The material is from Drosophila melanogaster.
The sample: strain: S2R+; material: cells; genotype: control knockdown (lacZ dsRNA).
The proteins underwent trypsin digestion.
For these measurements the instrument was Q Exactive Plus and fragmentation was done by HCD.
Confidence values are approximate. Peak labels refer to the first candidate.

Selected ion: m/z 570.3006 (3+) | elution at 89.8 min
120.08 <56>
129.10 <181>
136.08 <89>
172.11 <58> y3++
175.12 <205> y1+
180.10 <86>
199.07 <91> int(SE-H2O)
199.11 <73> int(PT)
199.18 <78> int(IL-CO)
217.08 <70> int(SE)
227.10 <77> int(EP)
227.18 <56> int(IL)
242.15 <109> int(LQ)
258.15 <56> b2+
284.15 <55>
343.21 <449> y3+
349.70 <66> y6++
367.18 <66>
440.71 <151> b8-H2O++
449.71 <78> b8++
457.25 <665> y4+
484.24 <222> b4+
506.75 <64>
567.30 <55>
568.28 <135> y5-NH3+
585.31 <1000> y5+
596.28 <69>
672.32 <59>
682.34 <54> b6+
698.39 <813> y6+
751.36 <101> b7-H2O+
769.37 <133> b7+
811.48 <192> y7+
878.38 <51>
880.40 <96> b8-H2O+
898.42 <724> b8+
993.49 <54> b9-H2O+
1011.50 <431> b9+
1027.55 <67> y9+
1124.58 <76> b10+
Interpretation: KEPEPTSEILQNPAR
Certainty: almost certain, 99%
Mods: none | Molecular formula: C73H121N21O26 | Calculated monoisotopic mass: 1707.8792 Da | Backbone bonds with an ion: 10 of 14 | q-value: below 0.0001 | Species: Drosophila melanogaster | Observed mass: 1707.880 Da | Stretches of unproven order: K1-E2, P3-E4, P5-T6, P13-A14